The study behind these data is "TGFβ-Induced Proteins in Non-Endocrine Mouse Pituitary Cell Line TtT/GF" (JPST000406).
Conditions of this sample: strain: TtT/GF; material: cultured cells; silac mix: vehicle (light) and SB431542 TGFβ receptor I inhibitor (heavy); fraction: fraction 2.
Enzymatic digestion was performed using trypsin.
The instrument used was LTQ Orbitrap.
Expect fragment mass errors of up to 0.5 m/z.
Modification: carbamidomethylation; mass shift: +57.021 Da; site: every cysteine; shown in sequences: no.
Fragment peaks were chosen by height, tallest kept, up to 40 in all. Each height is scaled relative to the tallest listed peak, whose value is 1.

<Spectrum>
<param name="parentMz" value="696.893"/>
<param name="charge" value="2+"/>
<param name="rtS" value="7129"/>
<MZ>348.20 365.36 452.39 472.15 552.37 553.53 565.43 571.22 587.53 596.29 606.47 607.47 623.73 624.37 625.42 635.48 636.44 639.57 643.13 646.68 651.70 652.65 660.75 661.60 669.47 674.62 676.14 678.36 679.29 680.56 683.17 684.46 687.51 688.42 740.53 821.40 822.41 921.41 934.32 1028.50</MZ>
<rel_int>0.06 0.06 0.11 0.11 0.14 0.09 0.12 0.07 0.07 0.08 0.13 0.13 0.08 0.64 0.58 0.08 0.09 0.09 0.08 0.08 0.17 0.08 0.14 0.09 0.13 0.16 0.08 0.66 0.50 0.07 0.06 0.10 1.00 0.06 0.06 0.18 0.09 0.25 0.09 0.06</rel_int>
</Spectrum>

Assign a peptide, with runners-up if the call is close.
{"TGEAIVDAALSALR(+6)": "99%"}

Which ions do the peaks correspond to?
348.20 y3-NH3, 365.36 y3, 452.39 y4, 472.15 b5, 565.43 y5, 571.22 b6, 636.44 y6, 646.68 y13^2+, 687.51 p-H2O^2+, 921.41 y9, 1028.50 b11

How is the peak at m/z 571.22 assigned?
The ion observed at m/z 571.22 is b6. It represents the first 6 residues (TGEAIV), charge 1+.

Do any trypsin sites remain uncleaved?
No missed sites.

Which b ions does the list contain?
b5, b6 and b11.